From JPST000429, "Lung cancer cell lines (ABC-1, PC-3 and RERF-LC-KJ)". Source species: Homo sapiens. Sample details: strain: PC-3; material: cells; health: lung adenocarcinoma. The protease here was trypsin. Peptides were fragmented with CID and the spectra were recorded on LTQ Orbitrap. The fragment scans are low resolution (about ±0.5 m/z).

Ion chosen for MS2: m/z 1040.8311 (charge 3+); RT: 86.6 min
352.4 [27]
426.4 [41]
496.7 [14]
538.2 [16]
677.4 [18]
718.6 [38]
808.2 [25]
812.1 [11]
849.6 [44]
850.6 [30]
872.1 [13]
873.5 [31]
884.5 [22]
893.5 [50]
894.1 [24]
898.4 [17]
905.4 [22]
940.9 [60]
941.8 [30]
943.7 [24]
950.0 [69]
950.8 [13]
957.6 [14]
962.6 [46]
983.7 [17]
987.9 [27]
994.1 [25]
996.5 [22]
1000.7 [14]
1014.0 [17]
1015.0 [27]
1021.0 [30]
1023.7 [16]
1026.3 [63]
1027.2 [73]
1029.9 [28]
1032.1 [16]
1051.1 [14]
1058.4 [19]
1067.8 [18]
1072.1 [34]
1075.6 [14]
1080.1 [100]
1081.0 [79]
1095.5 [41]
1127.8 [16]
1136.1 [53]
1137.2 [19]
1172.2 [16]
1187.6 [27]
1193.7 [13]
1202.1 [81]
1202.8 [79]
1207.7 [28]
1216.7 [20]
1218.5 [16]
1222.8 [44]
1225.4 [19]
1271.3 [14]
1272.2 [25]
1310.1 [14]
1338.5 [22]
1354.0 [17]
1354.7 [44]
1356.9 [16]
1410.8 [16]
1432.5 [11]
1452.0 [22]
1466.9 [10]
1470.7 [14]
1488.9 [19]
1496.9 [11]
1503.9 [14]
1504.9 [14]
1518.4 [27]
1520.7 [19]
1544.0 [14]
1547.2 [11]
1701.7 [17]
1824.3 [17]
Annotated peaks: 718.6 [y8], 849.6 [y9], 962.6 [y10], 1075.6 [y11], 1222.8 [y12], 1187.6 [y22++], 1354.0 [y25++], 983.7 [y27+++], 893.5 [b15++], 950.0 [b16++], 1023.7 [b17++], 1080.1 [b18++], 1202.1 [b20++], 1310.1 [b23++], 873.5 [b23+++], 1338.5 [b24++], 943.7 [y18-H2O++], 1271.3 [y24-H2O++], 884.5 [b15-H2O++], 1127.8 [b19-H2O++], 940.9 [y26+++ or b16-H2O++], 850.6 [y9 iso1]
Top hit: [Carbamyl]-EELFQGDAFHQSDTHIFIIMGASGDLAK [possible, 60%] or another sequence or form [possible, 40%]